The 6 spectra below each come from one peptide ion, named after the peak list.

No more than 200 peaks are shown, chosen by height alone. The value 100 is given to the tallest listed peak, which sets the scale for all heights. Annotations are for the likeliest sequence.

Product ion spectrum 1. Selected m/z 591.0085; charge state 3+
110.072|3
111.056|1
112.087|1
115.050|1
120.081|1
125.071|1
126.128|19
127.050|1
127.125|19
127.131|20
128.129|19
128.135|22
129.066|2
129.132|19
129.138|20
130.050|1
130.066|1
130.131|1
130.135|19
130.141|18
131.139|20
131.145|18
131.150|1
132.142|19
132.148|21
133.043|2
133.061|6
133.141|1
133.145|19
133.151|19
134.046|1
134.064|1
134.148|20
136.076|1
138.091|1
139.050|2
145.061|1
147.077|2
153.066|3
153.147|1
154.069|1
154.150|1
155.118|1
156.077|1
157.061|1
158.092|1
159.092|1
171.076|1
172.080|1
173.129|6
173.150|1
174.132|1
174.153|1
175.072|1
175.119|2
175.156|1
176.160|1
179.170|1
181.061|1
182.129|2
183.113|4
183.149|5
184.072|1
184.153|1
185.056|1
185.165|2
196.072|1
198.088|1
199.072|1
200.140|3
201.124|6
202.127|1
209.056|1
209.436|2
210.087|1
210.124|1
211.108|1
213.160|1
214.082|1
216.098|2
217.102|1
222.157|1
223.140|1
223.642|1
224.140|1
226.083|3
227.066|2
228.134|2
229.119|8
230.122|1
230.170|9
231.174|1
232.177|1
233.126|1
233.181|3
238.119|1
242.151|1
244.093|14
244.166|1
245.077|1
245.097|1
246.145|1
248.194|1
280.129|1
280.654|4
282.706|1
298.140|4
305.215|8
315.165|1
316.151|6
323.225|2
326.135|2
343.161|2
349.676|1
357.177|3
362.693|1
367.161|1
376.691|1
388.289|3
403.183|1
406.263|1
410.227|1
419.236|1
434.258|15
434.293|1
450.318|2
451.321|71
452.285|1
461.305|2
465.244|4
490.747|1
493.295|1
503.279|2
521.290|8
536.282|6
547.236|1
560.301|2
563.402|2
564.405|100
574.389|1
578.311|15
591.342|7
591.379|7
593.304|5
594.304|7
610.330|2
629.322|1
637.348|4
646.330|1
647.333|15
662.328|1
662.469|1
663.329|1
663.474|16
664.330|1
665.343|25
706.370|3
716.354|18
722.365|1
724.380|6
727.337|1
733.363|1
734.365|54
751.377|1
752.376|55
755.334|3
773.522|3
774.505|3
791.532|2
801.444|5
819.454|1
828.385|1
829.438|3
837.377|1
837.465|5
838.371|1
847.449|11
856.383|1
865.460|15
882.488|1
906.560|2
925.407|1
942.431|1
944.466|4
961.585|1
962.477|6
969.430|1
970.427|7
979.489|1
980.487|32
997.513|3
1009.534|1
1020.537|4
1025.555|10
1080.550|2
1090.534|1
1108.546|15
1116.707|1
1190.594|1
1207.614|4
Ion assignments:
| m/z | ion |
|---|---|
| 451.321 | y1 |
| 564.405 | y2 |
| 282.706 | y2(2+) |
| 663.474 | y3 |
| 791.532 | y4 |
| 906.560 | y5 |
| 434.258 | b1 |
| 521.290 | b2 |
| 578.311 | b3 |
| 665.343 | b4 |
| 752.376 | b5 |
| 865.460 | b6 |
| 980.487 | b7 |
| 1108.546 | b8 |
| 1207.614 | b9 |
| 434.293 | y1-NH3 |
| 773.522 | y4-H2O |
| 774.505 | y4-NH3 |
| 503.279 | b2-H2O |
| 560.301 | b3-H2O |
| 647.333 | b4-H2O |
| 734.365 | b5-H2O |
| 847.449 | b6-H2O |
| 962.477 | b7-H2O |
| 1090.534 | b8-H2O |
| 1190.594 | b9-NH3 |
| 406.263 | a1 |
| 493.295 | a2 |
| 637.348 | a4 |
| 724.380 | a5 |
| 837.465 | a6 |
| 1080.550 | a8 |
| 127.050 | internal SG-H2O |
| 145.061 | internal SG |
| 147.077 | internal SS-CO |
| 157.061 | internal SS-H2O |
| 173.129 | internal SL-CO |
| 175.072 | internal SS |
| 183.113 | internal SL-H2O |
| 185.165 | internal VI-CO |
| 200.140 | internal QV-CO |
| 201.124 | internal SL |
| 213.160 | internal VI |
| 216.098 | internal DQ-CO |
| 228.134 | internal QV |
| 229.119 | internal LD |
| 244.093 | internal DQ |
| 298.140 | internal SLD-H2O |
| 316.151 | internal SLD |
| 343.161 | internal DQV |
| 357.177 | internal LDQ |
| 403.183 | internal SSLD |
| 305.215 | whole tag |
| 126.128 | reporter ion |
| 127.125 | reporter ion |
| 127.131 | reporter ion |
| 128.129 | reporter ion |
| 128.135 | reporter ion |
| 129.132 | reporter ion |
| 129.138 | reporter ion |
| 130.131 | reporter ion |
| 130.135 | reporter ion |
| 130.141 | reporter ion |
| 131.139 | reporter ion |
| 131.145 | reporter ion |
| 131.150 | reporter ion |
| 132.142 | reporter ion |
| 132.148 | reporter ion |
| 133.141 | reporter ion |
| 133.145 | reporter ion |
| 133.151 | reporter ion |
| 134.148 | reporter ion |
| 174.132 | internal SL-CO iso1 |
| 202.127 | internal SL iso1 |
| 217.102 | internal DQ-CO iso1 |
| 230.122 | internal LD iso1 |
| 245.097 | internal DQ iso1 |
Interpretation: (tmtpro)-ESGSSLDQVIK(tmtpro)
Match confidence: 0.99
Other possibilities: none
Error: +0.9 ppm; Residues the ladder does not order: none

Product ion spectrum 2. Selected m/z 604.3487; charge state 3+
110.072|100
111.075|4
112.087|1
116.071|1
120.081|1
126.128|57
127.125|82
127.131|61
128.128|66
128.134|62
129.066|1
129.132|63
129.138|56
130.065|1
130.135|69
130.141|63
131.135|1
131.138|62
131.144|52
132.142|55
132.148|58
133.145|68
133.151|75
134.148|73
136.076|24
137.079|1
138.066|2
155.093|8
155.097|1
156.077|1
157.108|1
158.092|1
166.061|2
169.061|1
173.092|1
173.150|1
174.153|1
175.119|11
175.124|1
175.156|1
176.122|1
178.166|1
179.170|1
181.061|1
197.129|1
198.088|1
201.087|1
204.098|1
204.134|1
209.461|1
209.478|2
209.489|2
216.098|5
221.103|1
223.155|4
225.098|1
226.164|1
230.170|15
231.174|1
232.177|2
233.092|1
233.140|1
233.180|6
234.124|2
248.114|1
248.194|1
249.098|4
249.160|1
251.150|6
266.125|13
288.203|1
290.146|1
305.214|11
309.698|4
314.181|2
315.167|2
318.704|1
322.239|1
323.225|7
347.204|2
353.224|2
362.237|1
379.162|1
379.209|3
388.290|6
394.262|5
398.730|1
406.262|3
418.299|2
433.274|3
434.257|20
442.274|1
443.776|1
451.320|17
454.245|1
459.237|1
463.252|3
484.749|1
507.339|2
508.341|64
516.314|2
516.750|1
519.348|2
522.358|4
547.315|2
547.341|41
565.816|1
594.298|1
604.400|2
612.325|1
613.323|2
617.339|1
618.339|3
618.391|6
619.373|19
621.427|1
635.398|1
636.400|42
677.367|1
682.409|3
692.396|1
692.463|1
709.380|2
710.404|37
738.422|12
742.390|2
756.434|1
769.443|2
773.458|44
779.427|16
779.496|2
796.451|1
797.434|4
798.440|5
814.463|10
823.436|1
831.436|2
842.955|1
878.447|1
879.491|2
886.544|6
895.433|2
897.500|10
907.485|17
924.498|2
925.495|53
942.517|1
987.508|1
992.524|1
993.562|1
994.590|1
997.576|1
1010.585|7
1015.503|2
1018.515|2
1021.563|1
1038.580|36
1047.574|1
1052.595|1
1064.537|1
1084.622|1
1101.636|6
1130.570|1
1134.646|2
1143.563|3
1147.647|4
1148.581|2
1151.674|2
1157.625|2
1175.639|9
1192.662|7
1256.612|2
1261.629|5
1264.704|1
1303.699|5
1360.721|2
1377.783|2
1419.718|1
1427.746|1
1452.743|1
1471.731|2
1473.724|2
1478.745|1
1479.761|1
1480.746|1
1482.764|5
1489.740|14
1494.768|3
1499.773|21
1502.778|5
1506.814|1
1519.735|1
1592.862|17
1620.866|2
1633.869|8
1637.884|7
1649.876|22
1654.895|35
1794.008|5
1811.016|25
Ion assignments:
| m/z | ion |
|---|---|
| 451.320 | y1 |
| 226.164 | y1(2+) |
| 508.341 | y2 |
| 636.400 | y3 |
| 318.704 | y3(2+) |
| 773.458 | y4 |
| 886.544 | y5 |
| 443.776 | y5(2+) |
| 1101.636 | y7 |
| 1264.704 | y8 |
| 1377.783 | y9 |
| 434.257 | b1 |
| 547.341 | b2 |
| 710.404 | b3 |
| 797.434 | b4 |
| 925.495 | b5 |
| 1038.580 | b6 |
| 1175.639 | b7 |
| 1303.699 | b8 |
| 1360.721 | b9 |
| 618.391 | y3-H2O |
| 619.373 | y3-NH3 |
| 756.434 | y4-NH3 |
| 997.576 | y6-NH3 |
| 692.396 | b3-H2O |
| 779.427 | b4-H2O |
| 907.485 | b5-H2O |
| 1157.625 | b7-H2O |
| 406.262 | a1 |
| 519.348 | a2 |
| 682.409 | a3 |
| 769.443 | a4 |
| 897.500 | a5 |
| 1010.585 | a6 |
| 1147.647 | a7 |
| 198.088 | internal SQ-H2O |
| 216.098 | internal SQ |
| 223.155 | internal LH-CO |
| 251.150 | internal LH |
| 266.125 | internal HQ |
| 379.162 | internal YSQ |
| 379.209 | internal QLH |
| 110.072 | imm. H |
| 136.076 | imm. Y |
| 305.214 | whole tag |
| 126.128 | reporter ion |
| 127.125 | reporter ion |
| 127.131 | reporter ion |
| 128.128 | reporter ion |
| 128.134 | reporter ion |
| 129.132 | reporter ion |
| 129.138 | reporter ion |
| 130.135 | reporter ion |
| 130.141 | reporter ion |
| 131.135 | reporter ion |
| 131.138 | reporter ion |
| 131.144 | reporter ion |
| 132.142 | reporter ion |
| 132.148 | reporter ion |
| 133.145 | reporter ion |
| 133.151 | reporter ion |
| 134.148 | reporter ion |
| 111.075 | imm. H iso1 |
| 137.079 | imm. Y iso1 |
Interpretation: (tmtpro)-ELYSQLHQGK(tmtpro)
Match confidence: 0.99
Other possibilities: none
Error: +0.5 ppm; Residues the ladder does not order: none

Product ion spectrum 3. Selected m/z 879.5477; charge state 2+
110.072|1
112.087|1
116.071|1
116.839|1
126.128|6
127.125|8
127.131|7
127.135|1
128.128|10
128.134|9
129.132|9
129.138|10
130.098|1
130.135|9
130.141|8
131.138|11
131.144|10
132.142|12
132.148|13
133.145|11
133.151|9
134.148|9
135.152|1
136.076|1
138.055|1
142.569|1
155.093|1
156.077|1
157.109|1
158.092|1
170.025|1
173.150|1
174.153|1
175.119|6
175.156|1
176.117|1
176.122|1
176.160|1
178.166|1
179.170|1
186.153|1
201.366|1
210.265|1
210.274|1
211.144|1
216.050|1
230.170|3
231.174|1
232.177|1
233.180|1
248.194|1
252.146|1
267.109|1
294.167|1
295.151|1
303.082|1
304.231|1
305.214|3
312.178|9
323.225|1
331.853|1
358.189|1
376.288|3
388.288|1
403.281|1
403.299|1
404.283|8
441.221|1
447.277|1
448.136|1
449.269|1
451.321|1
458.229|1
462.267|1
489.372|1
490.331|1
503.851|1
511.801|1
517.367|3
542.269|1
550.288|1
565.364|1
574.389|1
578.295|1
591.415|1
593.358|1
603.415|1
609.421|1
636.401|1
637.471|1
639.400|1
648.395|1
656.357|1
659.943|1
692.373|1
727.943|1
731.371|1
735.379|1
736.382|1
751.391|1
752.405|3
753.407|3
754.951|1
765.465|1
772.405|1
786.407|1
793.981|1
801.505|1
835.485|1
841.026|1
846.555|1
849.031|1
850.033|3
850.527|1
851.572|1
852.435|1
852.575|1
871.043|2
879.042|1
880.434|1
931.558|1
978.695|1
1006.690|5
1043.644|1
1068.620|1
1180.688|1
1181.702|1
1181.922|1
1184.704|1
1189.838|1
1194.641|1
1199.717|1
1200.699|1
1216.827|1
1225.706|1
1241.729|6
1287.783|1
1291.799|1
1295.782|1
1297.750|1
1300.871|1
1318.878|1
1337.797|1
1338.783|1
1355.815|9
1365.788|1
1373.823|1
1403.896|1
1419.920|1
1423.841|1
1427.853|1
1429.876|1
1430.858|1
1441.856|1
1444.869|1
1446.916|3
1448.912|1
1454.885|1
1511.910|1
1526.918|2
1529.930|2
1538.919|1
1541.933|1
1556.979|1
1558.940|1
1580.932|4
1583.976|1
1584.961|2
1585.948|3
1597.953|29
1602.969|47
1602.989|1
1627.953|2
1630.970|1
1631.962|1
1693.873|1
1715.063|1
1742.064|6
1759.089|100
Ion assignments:
| m/z | ion |
|---|---|
| 175.119 | y1 |
| 312.178 | y2 |
| 441.221 | y3 |
| 542.269 | y4 |
| 752.405 | y6 |
| 1184.704 | y7 |
| 1241.729 | y8 |
| 404.283 | b1 |
| 517.367 | b2 |
| 574.389 | b3 |
| 1006.690 | b4 |
| 1216.827 | b6 |
| 1446.916 | b8 |
| 1583.976 | b9 |
| 157.109 | y1-H2O |
| 158.092 | y1-NH3 |
| 294.167 | y2-H2O |
| 295.151 | y2-NH3 |
| 735.379 | y6-NH3 |
| 1337.797 | y9-NH3 |
| 376.288 | a1 |
| 489.372 | a2 |
| 978.695 | a4 |
| 110.072 | imm. H |
| 112.087 | imm. R-NH3 |
| 305.214 | whole tag |
| 126.128 | reporter ion |
| 127.125 | reporter ion |
| 127.131 | reporter ion |
| 127.135 | reporter ion |
| 128.128 | reporter ion |
| 128.134 | reporter ion |
| 129.132 | reporter ion |
| 129.138 | reporter ion |
| 130.135 | reporter ion |
| 130.141 | reporter ion |
| 131.138 | reporter ion |
| 131.144 | reporter ion |
| 132.142 | reporter ion |
| 132.148 | reporter ion |
| 133.145 | reporter ion |
| 133.151 | reporter ion |
| 134.148 | reporter ion |
| 135.152 | reporter ion |
| 176.122 | y1 iso1 |
Interpretation: (tmtpro)-VIGK(tmtpro)PLTEHR
Match confidence: 0.99
Other possibilities: none
Error: -0.0 ppm; Residues the ladder does not order: P5-L6

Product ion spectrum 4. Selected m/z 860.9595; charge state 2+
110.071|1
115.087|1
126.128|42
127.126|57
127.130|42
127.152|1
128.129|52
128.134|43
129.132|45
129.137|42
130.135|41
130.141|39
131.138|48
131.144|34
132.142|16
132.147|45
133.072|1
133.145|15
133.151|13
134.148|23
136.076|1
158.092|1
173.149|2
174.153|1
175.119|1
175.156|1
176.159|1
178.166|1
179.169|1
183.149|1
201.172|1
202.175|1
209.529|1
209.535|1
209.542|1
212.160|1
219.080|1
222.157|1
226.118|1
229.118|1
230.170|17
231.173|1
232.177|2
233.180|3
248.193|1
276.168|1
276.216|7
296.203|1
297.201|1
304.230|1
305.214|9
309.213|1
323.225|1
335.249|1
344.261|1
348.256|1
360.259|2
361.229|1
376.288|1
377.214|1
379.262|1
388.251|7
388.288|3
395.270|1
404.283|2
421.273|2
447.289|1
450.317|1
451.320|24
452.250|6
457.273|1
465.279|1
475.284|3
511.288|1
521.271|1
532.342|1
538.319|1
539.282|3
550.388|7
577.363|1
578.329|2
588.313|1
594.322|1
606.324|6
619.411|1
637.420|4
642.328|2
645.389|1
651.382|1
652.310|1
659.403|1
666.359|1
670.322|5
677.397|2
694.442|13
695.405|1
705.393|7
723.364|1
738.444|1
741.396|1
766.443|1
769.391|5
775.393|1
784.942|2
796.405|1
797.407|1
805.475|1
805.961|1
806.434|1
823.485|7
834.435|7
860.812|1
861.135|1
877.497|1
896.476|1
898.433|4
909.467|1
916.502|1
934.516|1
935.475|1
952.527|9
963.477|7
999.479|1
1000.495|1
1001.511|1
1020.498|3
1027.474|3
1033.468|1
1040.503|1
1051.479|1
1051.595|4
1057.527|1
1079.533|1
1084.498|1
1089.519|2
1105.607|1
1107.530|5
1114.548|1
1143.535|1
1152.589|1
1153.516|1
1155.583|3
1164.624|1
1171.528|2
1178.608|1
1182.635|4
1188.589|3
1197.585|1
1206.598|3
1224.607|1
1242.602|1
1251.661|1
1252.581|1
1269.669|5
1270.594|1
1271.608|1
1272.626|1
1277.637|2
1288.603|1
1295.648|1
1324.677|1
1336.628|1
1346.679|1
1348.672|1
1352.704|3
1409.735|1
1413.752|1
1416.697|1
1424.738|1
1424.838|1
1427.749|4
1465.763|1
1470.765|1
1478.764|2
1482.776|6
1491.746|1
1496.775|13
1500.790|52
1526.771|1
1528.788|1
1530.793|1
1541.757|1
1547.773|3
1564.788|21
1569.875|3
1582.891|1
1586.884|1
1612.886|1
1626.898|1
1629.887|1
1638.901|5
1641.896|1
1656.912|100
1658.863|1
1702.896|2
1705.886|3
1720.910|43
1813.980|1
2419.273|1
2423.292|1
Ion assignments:
| m/z | ion |
|---|---|
| 451.320 | y1 |
| 550.388 | y2 |
| 637.420 | y3 |
| 694.442 | y4 |
| 823.485 | y5 |
| 952.527 | y6 |
| 1051.595 | y7 |
| 1182.635 | y8 |
| 1269.669 | y9 |
| 452.250 | b1 |
| 539.282 | b2 |
| 670.322 | b3 |
| 769.391 | b4 |
| 898.433 | b5 |
| 1027.474 | b6 |
| 1084.498 | b7 |
| 1171.528 | b8 |
| 1270.594 | b9 |
| 619.411 | y3-H2O |
| 805.475 | y5-H2O |
| 934.516 | y6-H2O |
| 1164.624 | y8-H2O |
| 1251.661 | y9-H2O |
| 475.284 | b2-CH4SO |
| 521.271 | b2-H2O |
| 606.324 | b3-CH4SO |
| 652.310 | b3-H2O |
| 705.393 | b4-CH4SO |
| 834.435 | b5-CH4SO |
| 963.477 | b6-CH4SO |
| 1020.498 | b7-CH4SO |
| 1107.530 | b8-CH4SO |
| 1153.516 | b8-H2O |
| 1206.598 | b9-CH4SO |
| 1252.581 | b9-H2O |
| 511.288 | a2 |
| 642.328 | a3 |
| 741.396 | a4 |
| 999.479 | a6 |
| 1143.535 | a8 |
| 1242.602 | a9 |
| 1720.910 | precursor |
| 305.214 | whole tag |
| 126.128 | reporter ion |
| 127.126 | reporter ion |
| 127.130 | reporter ion |
| 128.129 | reporter ion |
| 128.134 | reporter ion |
| 129.132 | reporter ion |
| 129.137 | reporter ion |
| 130.135 | reporter ion |
| 130.141 | reporter ion |
| 131.138 | reporter ion |
| 131.144 | reporter ion |
| 132.142 | reporter ion |
| 132.147 | reporter ion |
| 133.145 | reporter ion |
| 133.151 | reporter ion |
| 134.148 | reporter ion |
Interpretation: (tmtpro)-M(ox)SMVEEGSVK(tmtpro)
Match confidence: 0.99
Other possibilities: none
Error: +0.7 ppm; Residues the ladder does not order: none

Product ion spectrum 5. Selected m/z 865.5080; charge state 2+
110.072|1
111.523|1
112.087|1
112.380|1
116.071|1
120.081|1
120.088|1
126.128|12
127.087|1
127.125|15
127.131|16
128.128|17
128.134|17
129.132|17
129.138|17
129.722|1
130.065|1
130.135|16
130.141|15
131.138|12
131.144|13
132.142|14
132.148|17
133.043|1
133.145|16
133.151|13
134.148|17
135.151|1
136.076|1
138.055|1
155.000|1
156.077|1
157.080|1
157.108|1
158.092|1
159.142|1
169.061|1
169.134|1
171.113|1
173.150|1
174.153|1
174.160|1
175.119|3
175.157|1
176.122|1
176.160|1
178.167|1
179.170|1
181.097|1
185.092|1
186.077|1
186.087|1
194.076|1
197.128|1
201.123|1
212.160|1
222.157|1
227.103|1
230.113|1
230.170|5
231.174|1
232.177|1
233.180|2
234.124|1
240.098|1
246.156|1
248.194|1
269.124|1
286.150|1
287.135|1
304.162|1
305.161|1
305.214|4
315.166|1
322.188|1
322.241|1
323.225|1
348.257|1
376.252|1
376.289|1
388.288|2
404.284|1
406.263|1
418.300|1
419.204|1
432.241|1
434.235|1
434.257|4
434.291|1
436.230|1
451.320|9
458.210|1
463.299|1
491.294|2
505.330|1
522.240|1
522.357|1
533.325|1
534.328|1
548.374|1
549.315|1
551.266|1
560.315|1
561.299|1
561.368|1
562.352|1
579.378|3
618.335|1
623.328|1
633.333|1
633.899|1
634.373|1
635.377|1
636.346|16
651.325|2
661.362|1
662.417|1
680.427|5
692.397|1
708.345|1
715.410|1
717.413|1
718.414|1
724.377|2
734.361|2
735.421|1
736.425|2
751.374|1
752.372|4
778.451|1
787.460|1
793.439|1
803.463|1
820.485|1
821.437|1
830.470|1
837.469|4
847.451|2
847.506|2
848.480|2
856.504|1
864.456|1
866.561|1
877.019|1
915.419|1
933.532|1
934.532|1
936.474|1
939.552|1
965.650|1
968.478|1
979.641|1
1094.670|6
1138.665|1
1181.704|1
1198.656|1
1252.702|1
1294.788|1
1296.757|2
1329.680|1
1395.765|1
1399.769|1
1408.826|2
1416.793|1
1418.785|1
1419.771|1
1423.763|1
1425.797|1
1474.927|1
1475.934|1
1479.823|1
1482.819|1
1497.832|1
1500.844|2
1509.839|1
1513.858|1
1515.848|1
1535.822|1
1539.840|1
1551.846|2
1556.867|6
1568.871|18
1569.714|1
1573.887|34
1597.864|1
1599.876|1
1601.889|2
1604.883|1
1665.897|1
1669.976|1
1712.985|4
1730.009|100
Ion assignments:
| m/z | ion |
|---|---|
| 175.119 | y1 |
| 322.188 | y2 |
| 436.230 | y3 |
| 549.315 | y4 |
| 636.346 | y5 |
| 751.374 | y6 |
| 1296.757 | y8 |
| 434.257 | b1 |
| 979.641 | b3 |
| 1094.670 | b4 |
| 1181.704 | b5 |
| 1294.788 | b6 |
| 1408.826 | b7 |
| 778.451 | b8(2+) |
| 157.108 | y1-H2O |
| 158.092 | y1-NH3 |
| 305.161 | y2-NH3 |
| 419.204 | y3-NH3 |
| 618.335 | y5-H2O |
| 406.263 | a1 |
| 856.504 | precursor-H2O(2+) |
| 1730.009 | precursor |
| 112.087 | imm. R-NH3 |
| 120.081 | imm. F |
| 305.214 | whole tag |
| 126.128 | reporter ion |
| 127.125 | reporter ion |
| 127.131 | reporter ion |
| 128.128 | reporter ion |
| 128.134 | reporter ion |
| 129.132 | reporter ion |
| 129.138 | reporter ion |
| 130.135 | reporter ion |
| 130.141 | reporter ion |
| 131.138 | reporter ion |
| 131.144 | reporter ion |
| 132.142 | reporter ion |
| 132.148 | reporter ion |
| 133.145 | reporter ion |
| 133.151 | reporter ion |
| 134.148 | reporter ion |
| 135.151 | reporter ion |
| 176.122 | y1 iso1 |
Interpretation: (tmtpro)-EK(tmtpro)LDSLNFR
Match confidence: 0.90
Other possibilities: none
Error: -0.3 ppm; Residues the ladder does not order: K2-L3

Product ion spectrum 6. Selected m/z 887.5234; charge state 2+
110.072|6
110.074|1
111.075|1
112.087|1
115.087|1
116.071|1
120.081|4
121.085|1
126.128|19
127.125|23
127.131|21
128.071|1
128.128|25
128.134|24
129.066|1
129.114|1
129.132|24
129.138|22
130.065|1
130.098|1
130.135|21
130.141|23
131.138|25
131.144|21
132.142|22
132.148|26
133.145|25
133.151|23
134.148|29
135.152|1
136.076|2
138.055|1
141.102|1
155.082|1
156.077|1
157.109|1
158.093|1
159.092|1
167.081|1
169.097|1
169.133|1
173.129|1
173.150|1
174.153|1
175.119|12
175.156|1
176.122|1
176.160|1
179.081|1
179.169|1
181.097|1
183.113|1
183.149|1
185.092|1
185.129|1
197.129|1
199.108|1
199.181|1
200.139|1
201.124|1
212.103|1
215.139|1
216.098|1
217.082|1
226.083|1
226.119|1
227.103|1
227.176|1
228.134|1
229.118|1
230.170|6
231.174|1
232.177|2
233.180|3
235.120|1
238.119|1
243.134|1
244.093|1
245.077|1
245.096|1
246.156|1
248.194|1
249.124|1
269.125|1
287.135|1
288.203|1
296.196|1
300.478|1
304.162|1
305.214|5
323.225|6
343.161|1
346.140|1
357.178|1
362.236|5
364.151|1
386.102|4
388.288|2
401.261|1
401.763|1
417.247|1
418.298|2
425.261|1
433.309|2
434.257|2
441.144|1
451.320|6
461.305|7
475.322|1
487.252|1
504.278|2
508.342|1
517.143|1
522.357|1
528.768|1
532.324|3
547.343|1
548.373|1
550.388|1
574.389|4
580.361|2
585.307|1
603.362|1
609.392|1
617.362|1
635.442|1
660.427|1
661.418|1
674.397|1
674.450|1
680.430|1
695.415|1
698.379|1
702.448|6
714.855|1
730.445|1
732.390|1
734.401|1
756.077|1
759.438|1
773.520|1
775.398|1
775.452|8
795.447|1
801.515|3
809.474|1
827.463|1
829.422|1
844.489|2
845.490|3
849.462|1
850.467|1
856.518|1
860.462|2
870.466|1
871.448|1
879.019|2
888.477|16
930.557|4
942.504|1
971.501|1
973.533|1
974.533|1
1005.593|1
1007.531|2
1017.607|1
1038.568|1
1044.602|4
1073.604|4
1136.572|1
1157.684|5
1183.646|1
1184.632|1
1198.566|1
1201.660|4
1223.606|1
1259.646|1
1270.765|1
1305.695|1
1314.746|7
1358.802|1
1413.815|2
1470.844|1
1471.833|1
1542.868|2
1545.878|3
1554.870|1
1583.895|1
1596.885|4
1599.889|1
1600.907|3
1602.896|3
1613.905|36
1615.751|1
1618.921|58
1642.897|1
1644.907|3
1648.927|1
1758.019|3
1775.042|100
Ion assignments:
| m/z | ion |
|---|---|
| 175.119 | y1 |
| 304.162 | y2 |
| 417.247 | y3 |
| 504.278 | y4 |
| 617.362 | y5 |
| 730.445 | y6 |
| 844.489 | y7 |
| 973.533 | y8 |
| 362.236 | b1 |
| 461.305 | b2 |
| 574.389 | b3 |
| 702.448 | b4 |
| 801.515 | b5 |
| 930.557 | b6 |
| 1044.602 | b7 |
| 1157.684 | b8 |
| 1270.765 | b9 |
| 157.109 | y1-H2O |
| 158.093 | y1-NH3 |
| 287.135 | y2-NH3 |
| 487.252 | y4-NH3 |
| 827.463 | y7-NH3 |
| 433.309 | a2 |
| 674.450 | a4 |
| 773.520 | a5 |
| 879.019 | precursor-NH3(2+) |
| 112.087 | imm. R-NH3 |
| 129.114 | imm. R |
| 305.214 | whole tag |
| 126.128 | reporter ion |
| 127.125 | reporter ion |
| 127.131 | reporter ion |
| 128.128 | reporter ion |
| 128.134 | reporter ion |
| 129.132 | reporter ion |
| 129.138 | reporter ion |
| 130.135 | reporter ion |
| 130.141 | reporter ion |
| 131.138 | reporter ion |
| 131.144 | reporter ion |
| 132.142 | reporter ion |
| 132.148 | reporter ion |
| 133.145 | reporter ion |
| 133.151 | reporter ion |
| 134.148 | reporter ion |
| 135.152 | reporter ion |
| 176.122 | y1 iso1 |
| 974.533 | y8 iso1 |
Interpretation: (tmtpro)-GVLQVENILSLER
Match confidence: 0.99
Other possibilities: none
Error: +0.1 ppm; Residues the ladder does not order: none

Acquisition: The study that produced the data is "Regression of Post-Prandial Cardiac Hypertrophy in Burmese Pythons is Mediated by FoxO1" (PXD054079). Organism(s): Python bivittatus. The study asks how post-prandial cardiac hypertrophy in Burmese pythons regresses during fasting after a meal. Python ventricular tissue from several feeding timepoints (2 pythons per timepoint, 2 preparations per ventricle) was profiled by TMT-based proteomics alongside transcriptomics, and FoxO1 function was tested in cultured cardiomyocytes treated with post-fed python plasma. The digest was prepared with trypsin. What were the spectra measured on? Q Exactive HF-X. Fragments with a clear isotope pattern were recalculated as singly charged ions.